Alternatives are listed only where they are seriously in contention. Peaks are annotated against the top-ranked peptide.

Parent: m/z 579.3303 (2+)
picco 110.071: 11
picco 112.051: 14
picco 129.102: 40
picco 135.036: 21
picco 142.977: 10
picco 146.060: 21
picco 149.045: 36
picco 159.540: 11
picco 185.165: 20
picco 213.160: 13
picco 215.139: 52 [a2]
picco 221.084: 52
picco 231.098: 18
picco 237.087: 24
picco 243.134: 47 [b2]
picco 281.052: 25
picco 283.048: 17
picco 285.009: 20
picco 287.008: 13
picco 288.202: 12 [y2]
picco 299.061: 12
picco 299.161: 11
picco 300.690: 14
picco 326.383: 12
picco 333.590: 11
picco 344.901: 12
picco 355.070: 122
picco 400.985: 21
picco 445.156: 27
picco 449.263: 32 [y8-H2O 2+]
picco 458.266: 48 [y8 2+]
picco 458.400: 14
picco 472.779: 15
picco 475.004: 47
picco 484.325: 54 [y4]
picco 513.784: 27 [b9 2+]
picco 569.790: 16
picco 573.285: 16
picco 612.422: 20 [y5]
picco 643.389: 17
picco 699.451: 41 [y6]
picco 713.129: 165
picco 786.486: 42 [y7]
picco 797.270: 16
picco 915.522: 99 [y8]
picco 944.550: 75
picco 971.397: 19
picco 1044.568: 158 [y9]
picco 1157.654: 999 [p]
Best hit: IEESSKPVRL
Confidence: almost certain
Alternatives: none close
Elemental formula: C50H88N14O17 | Calculated monoisotopic mass: 1156.6452 Da | Explained intensity: 62% | Bond coverage: 8 of 9 | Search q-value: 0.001 | From protein: General transcription factor IIF subunit 2 (GTF2F2, P13984) | Taxon: Homo sapiens | Residues the ladder does not order: P7-V8

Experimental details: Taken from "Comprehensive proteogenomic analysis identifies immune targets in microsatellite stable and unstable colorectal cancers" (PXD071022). Species sampled: Homo sapiens. Sample details: material: primary tumor tissue (colon); clinical group: colorectal adenocarcinoma; extract: HLA class I peptides (W6/32 immunoprecipitation). Note that the peptides were measured with no protease digestion. MS used: Orbitrap Ascend.